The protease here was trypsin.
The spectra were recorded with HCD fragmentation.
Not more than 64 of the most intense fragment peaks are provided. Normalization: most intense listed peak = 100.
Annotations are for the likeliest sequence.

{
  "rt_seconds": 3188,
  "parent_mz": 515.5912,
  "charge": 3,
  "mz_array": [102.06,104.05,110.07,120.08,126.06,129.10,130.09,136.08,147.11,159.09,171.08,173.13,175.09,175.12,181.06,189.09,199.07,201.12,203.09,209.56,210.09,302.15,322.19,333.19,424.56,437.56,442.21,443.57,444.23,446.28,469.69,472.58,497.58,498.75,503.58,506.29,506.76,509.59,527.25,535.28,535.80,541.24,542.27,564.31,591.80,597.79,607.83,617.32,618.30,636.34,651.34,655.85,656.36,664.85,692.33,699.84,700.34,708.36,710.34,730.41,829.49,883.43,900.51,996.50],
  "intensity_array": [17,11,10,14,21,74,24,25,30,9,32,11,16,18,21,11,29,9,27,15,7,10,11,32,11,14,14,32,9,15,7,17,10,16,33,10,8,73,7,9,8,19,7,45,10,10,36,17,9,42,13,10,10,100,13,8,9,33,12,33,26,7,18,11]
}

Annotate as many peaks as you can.
* 147.11 = y_1 +K
* 333.19 = y_2 +W
* 446.28 = y_3 +L
* 535.80 = y_8^2
* 564.31 = y_9^2 +G
* 607.83 = y_10^2 +S
* 636.34 = y_11^2 +G
* 424.56 = y_11^3
* 664.85 = y_12^2 +G
* 443.57 = y_12^3
* 708.36 = y_13^2 +S
* 472.58 = y_13^3
* 699.84 = b_13^2
* 129.10 = y_1-H2O
* 130.09 = y_1-NH3
* 655.85 = y_12-H2O^2
* 199.07 = b_2-H2O
* 541.24 = b_11-H2O^2
* 597.79 = b_12-H2O^2
* 102.06 = a_1
* 189.09 = a_2
* 509.59 = precursor-H2O^3
* 110.07 = imm. H
* 120.08 = imm. F
* 159.09 = imm. W
* 700.34 = b_13^2 M+1

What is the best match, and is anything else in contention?
ESGGSGFRSPHLWK, high, 99%